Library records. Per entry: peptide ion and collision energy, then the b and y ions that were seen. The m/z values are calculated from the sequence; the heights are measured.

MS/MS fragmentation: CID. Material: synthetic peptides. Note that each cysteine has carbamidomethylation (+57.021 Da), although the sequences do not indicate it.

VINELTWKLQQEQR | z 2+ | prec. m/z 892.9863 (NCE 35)
m/z = 303.178; rel = 16; ion = y2
m/z = 327.203; rel = 4; ion = b3
m/z = 432.220; rel = 7; ion = y3
m/z = 456.245; rel = 15; ion = b4
m/z = 465.262; rel = 1; ion = y7^2+
m/z = 549.321; rel = 1; ion = b9^2+
m/z = 558.301; rel = 3; ion = y8^2+
m/z = 560.279; rel = 25; ion = y4
m/z = 569.329; rel = 5; ion = b5
m/z = 608.825; rel = 5; ion = y9^2+
m/z = 613.351; rel = 1; ion = b10^2+
m/z = 665.367; rel = 9; ion = y10^2+
m/z = 670.377; rel = 19; ion = b6
m/z = 677.380; rel = 1; ion = b11^2+
m/z = 688.337; rel = 48; ion = y5
m/z = 729.889; rel = 7; ion = y11^2+
m/z = 786.910; rel = 54; ion = y12^2+
m/z = 801.421; rel = 100; ion = y6
m/z = 843.452; rel = 12; ion = y13^2+
m/z = 856.456; rel = 8; ion = b7
m/z = 929.516; rel = 74; ion = y7
m/z = 984.551; rel = 3; ion = b8
m/z = 1097.635; rel = 22; ion = b9
m/z = 1115.596; rel = 72; ion = y8
m/z = 1216.643; rel = 77; ion = y9
m/z = 1225.694; rel = 12; ion = b10
m/z = 1329.727; rel = 19; ion = y10
m/z = 1353.753; rel = 4; ion = b11
m/z = 1458.770; rel = 3; ion = y11
m/z = 1482.795; rel = 7; ion = b12
m/z = 1572.813; rel = 4; ion = y12
m/z = 1610.854; rel = 3; ion = b13
m/z = 1685.897; rel = 1; ion = y13

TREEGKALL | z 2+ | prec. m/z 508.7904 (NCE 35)
m/z = 245.186; rel = 10; ion = y2
m/z = 251.173; rel = 1; ion = y5^2+
m/z = 258.156; rel = 3; ion = b2
m/z = 287.135; rel = 1; ion = b5^2+
m/z = 316.223; rel = 2; ion = y3
m/z = 351.182; rel = 10; ion = b6^2+
m/z = 380.216; rel = 1; ion = y7^2+
m/z = 386.701; rel = 24; ion = b7^2+
m/z = 387.199; rel = 24; ion = b3
m/z = 443.243; rel = 100; ion = b8^2+
m/z = 458.267; rel = 1; ion = y8^2+
m/z = 501.340; rel = 4; ion = y5
m/z = 516.241; rel = 9; ion = b4
m/z = 573.263; rel = 8; ion = b5
m/z = 630.382; rel = 1; ion = y6
m/z = 701.358; rel = 37; ion = b6
m/z = 759.425; rel = 3; ion = y7
m/z = 772.395; rel = 25; ion = b7
m/z = 885.479; rel = 4; ion = b8
m/z = 915.526; rel = 1; ion = y8

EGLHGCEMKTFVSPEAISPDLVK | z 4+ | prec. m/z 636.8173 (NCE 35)
m/z = 180.136; rel = 1; ion = y3^2+
m/z = 187.071; rel = 1; ion = b2
m/z = 219.111; rel = 1; ion = b4^2+
m/z = 246.181; rel = 1; ion = y2
m/z = 286.176; rel = 4; ion = y5^2+
m/z = 300.155; rel = 1; ion = b3
m/z = 329.692; rel = 6; ion = y6^2+
m/z = 348.153; rel = 1; ion = b9^3+
m/z = 359.265; rel = 1; ion = y3
m/z = 381.836; rel = 1; ion = b10^3+
m/z = 386.234; rel = 7; ion = y7^2+
m/z = 392.158; rel = 2; ion = b7^2+
m/z = 421.753; rel = 4; ion = y8^2+
m/z = 430.858; rel = 1; ion = b11^3+
m/z = 437.214; rel = 2; ion = b4
m/z = 457.678; rel = 1; ion = b8^2+
m/z = 474.292; rel = 3; ion = y4
m/z = 486.274; rel = 2; ion = y9^2+
m/z = 494.236; rel = 3; ion = b5
m/z = 534.800; rel = 49; ion = y10^2+
m/z = 544.307; rel = 5; ion = y15^3+
m/z = 568.257; rel = 34; ion = b15^3+
m/z = 571.345; rel = 32; ion = y5
m/z = 572.250; rel = 15; ion = b10^2+
m/z = 578.316; rel = 6; ion = y11^2+
m/z = 591.936; rel = 76; ion = b16^3+
m/z = 627.851; rel = 51; ion = y12^2+
m/z = 631.001; rel = 1; ion = y17^3+
m/z = 645.784; rel = 1; ion = b11^2+
m/z = 654.266; rel = 5; ion = b6
m/z = 658.377; rel = 85; ion = y6
m/z = 658.641; rel = 85; ion = b18^3+
m/z = 684.344; rel = 5; ion = y18^3+
m/z = 690.992; rel = 1; ion = b19^3+
m/z = 695.318; rel = 10; ion = b12^2+
m/z = 701.385; rel = 3; ion = y13^2+
m/z = 703.352; rel = 4; ion = y19^3+
m/z = 738.834; rel = 55; ion = b13^2+
m/z = 749.038; rel = 3; ion = y20^3+
m/z = 767.029; rel = 2; ion = b21^3+
m/z = 771.461; rel = 31; ion = y7
m/z = 783.309; rel = 3; ion = b7
m/z = 786.733; rel = 18; ion = y21^3+
m/z = 787.361; rel = 8; ion = b14^2+
m/z = 800.052; rel = 3; ion = b22^3+
m/z = 842.498; rel = 18; ion = y8
m/z = 851.882; rel = 50; ion = b15^2+
m/z = 881.476; rel = 2; ion = y16^2+
m/z = 887.400; rel = 100; ion = b16^2+
m/z = 914.349; rel = 1; ion = b8
m/z = 943.942; rel = 9; ion = b17^2+
m/z = 945.998; rel = 1; ion = y17^2+
m/z = 971.541; rel = 3; ion = y9
m/z = 987.458; rel = 4; ion = b18^2+
m/z = 1026.013; rel = 1; ion = y18^2+
m/z = 1035.985; rel = 1; ion = b19^2+
m/z = 1042.444; rel = 1; ion = b9
m/z = 1054.524; rel = 1; ion = y19^2+
m/z = 1068.594; rel = 1; ion = y10
m/z = 1093.498; rel = 1; ion = b20^2+
m/z = 1143.492; rel = 1; ion = b10
m/z = 1254.694; rel = 1; ion = y12

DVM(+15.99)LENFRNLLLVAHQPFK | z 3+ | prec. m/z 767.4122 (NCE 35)
m/z = 260.150; rel = 1; ion = y4^2+
m/z = 294.181; rel = 3; ion = y2
m/z = 328.679; rel = 5; ion = y5^2+
m/z = 362.138; rel = 15; ion = b3
m/z = 364.198; rel = 5; ion = y6^2+
m/z = 391.234; rel = 32; ion = y3
m/z = 413.732; rel = 14; ion = y7^2+
m/z = 470.274; rel = 15; ion = y8^2+
m/z = 475.222; rel = 6; ion = b4
m/z = 511.242; rel = 3; ion = b8^2+
m/z = 519.293; rel = 12; ion = y4
m/z = 526.816; rel = 10; ion = y9^2+
m/z = 568.264; rel = 20; ion = b9^2+
m/z = 583.358; rel = 1; ion = y10^2+
m/z = 604.265; rel = 6; ion = b5
m/z = 624.806; rel = 63; ion = b10^2+
m/z = 640.380; rel = 6; ion = y11^2+
m/z = 656.352; rel = 58; ion = y5
m/z = 681.348; rel = 76; ion = b11^2+
m/z = 718.308; rel = 12; ion = b6
m/z = 718.430; rel = 12; ion = y12^2+
m/z = 727.389; rel = 93; ion = y6
m/z = 737.890; rel = 28; ion = b12^2+
m/z = 787.424; rel = 9; ion = b13^2+
m/z = 791.964; rel = 8; ion = y13^2+
m/z = 822.943; rel = 8; ion = b14^2+
m/z = 826.457; rel = 100; ion = y7
m/z = 848.986; rel = 41; ion = y14^2+
m/z = 865.376; rel = 3; ion = b7
m/z = 891.472; rel = 27; ion = b15^2+
m/z = 913.507; rel = 47; ion = y15^2+
m/z = 939.541; rel = 100; ion = y8
m/z = 955.501; rel = 86; ion = b16^2+
m/z = 970.049; rel = 74; ion = y16^2+
m/z = 1004.028; rel = 1; ion = b17^2+
m/z = 1021.477; rel = 7; ion = b8
m/z = 1043.567; rel = 47; ion = y17^2+
m/z = 1052.625; rel = 28; ion = y9
m/z = 1077.562; rel = 53; ion = b18^2+
m/z = 1135.520; rel = 15; ion = b9
m/z = 1165.709; rel = 1; ion = y10
m/z = 1248.604; rel = 21; ion = b10
m/z = 1279.752; rel = 2; ion = y11
m/z = 1361.688; rel = 18; ion = b11
m/z = 1435.853; rel = 1; ion = y12
m/z = 1474.772; rel = 9; ion = b12
m/z = 1573.841; rel = 4; ion = b13
m/z = 1582.922; rel = 1; ion = y13
m/z = 1644.878; rel = 6; ion = b14
m/z = 1696.965; rel = 1; ion = y14
m/z = 1781.937; rel = 1; ion = b15

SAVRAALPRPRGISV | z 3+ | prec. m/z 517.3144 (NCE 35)
m/z = 159.076; rel = 9; ion = b2
m/z = 205.118; rel = 20; ion = y2
m/z = 243.145; rel = 1; ion = b5^2+
m/z = 258.145; rel = 5; ion = b3
m/z = 266.166; rel = 1; ion = y5^2+
m/z = 278.664; rel = 4; ion = b6^2+
m/z = 314.692; rel = 3; ion = y6^2+
m/z = 318.202; rel = 1; ion = y3
m/z = 335.206; rel = 3; ion = b7^2+
m/z = 375.224; rel = 2; ion = y4
m/z = 392.743; rel = 40; ion = y7^2+
m/z = 414.246; rel = 11; ion = b4
m/z = 441.269; rel = 21; ion = y8^2+
m/z = 461.783; rel = 43; ion = b9^2+
m/z = 497.811; rel = 19; ion = y9^2+
m/z = 510.309; rel = 3; ion = b10^2+
m/z = 531.325; rel = 2; ion = y5
m/z = 533.330; rel = 15; ion = y10^2+
m/z = 556.320; rel = 43; ion = b6
m/z = 568.849; rel = 100; ion = y11^2+
m/z = 588.360; rel = 16; ion = b11^2+
m/z = 616.870; rel = 4; ion = b12^2+
m/z = 628.378; rel = 67; ion = y6
m/z = 646.899; rel = 2; ion = y12^2+
m/z = 669.404; rel = 75; ion = b7
m/z = 673.412; rel = 9; ion = b13^2+
m/z = 696.433; rel = 4; ion = y13^2+
m/z = 716.928; rel = 8; ion = b14^2+
m/z = 766.457; rel = 8; ion = b8
m/z = 784.479; rel = 1; ion = y7
m/z = 881.532; rel = 2; ion = y8
m/z = 922.558; rel = 1; ion = b9
m/z = 994.616; rel = 1; ion = y9
m/z = 1019.611; rel = 1; ion = b10
m/z = 1065.653; rel = 1; ion = y10

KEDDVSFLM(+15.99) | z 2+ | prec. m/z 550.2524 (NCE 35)
m/z = 166.053; rel = 18; ion = y1
m/z = 258.145; rel = 1; ion = b2
m/z = 279.137; rel = 32; ion = y2
m/z = 294.137; rel = 1; ion = b5^2+
m/z = 373.172; rel = 2; ion = b3
m/z = 411.187; rel = 1; ion = b7^2+
m/z = 426.206; rel = 21; ion = y3
m/z = 467.729; rel = 3; ion = b8^2+
m/z = 488.199; rel = 7; ion = b4
m/z = 513.238; rel = 78; ion = y4
m/z = 587.267; rel = 84; ion = b5
m/z = 612.306; rel = 6; ion = y5
m/z = 674.299; rel = 26; ion = b6
m/z = 727.333; rel = 3; ion = y6
m/z = 821.368; rel = 48; ion = b7
m/z = 842.360; rel = 2; ion = y7
m/z = 934.452; rel = 100; ion = b8
m/z = 971.403; rel = 1; ion = y8

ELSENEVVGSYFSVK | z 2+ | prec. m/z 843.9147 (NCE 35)
m/z = 243.134; rel = 1; ion = b2
m/z = 246.181; rel = 1; ion = y2
m/z = 330.166; rel = 1; ion = b3
m/z = 333.213; rel = 6; ion = y3
m/z = 394.203; rel = 1; ion = y7^2+
m/z = 459.209; rel = 1; ion = b4
m/z = 480.282; rel = 8; ion = y4
m/z = 493.271; rel = 1; ion = y9^2+
m/z = 573.251; rel = 1; ion = b5
m/z = 614.814; rel = 2; ion = y11^2+
m/z = 643.345; rel = 13; ion = y5
m/z = 679.335; rel = 1; ion = y12^2+
m/z = 702.294; rel = 4; ion = b6
m/z = 722.851; rel = 6; ion = y13^2+
m/z = 730.377; rel = 14; ion = y6
m/z = 779.393; rel = 2; ion = y14^2+
m/z = 787.398; rel = 100; ion = y7
m/z = 801.362; rel = 10; ion = b7
m/z = 886.467; rel = 71; ion = y8
m/z = 900.431; rel = 14; ion = b8
m/z = 957.452; rel = 3; ion = b9
m/z = 985.535; rel = 33; ion = y9
m/z = 1044.484; rel = 4; ion = b10
m/z = 1114.578; rel = 11; ion = y10
m/z = 1207.548; rel = 2; ion = b11
m/z = 1228.621; rel = 14; ion = y11
m/z = 1354.616; rel = 5; ion = b12
m/z = 1357.663; rel = 4; ion = y12
m/z = 1441.648; rel = 1; ion = b13
m/z = 1444.695; rel = 9; ion = y13
m/z = 1540.717; rel = 4; ion = b14
m/z = 1557.780; rel = 1; ion = y14